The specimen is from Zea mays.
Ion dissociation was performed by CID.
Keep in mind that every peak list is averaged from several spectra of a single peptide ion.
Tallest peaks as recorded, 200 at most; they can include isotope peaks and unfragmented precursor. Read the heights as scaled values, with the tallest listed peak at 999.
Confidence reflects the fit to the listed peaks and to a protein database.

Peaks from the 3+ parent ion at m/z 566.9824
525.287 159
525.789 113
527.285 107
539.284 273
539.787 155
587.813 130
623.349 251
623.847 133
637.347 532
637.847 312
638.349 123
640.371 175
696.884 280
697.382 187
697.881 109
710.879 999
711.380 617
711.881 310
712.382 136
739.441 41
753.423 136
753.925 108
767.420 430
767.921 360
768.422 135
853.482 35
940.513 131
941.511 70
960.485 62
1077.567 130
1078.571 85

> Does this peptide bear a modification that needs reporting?
No modification to report.

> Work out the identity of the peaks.
527.285 is b4; 539.284 is b9^2; 539.787 is b9^2 isotope; 587.813 is b10^2; 623.349 is b5-17; 637.347 is b11^2; 637.847 is b11^2 isotope; 638.349 is b11^2 2nd isotope; 640.371 is b5; 710.879 is b12^2; 711.380 is b12^2 isotope; 711.881 is b12^2 2nd isotope; 712.382 is b12^2 3rd isotope; 739.441 is b6; 767.420 is b13^2; 767.921 is b13^2 isotope; 768.422 is b13^2 2nd isotope; 853.482 is b7; 940.513 is b8; 941.511 is b8 isotope; 960.485 is y8; 1077.567 is b9; 1078.571 is b9 isotope

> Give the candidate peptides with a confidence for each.
RLEQLVNSHPVFLF
Certainty: 0.99

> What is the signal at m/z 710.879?
The peak at m/z 710.879 is assigned to b12^2, which represents the first 12 residues (RLEQLVNSHPVF), charge 2+.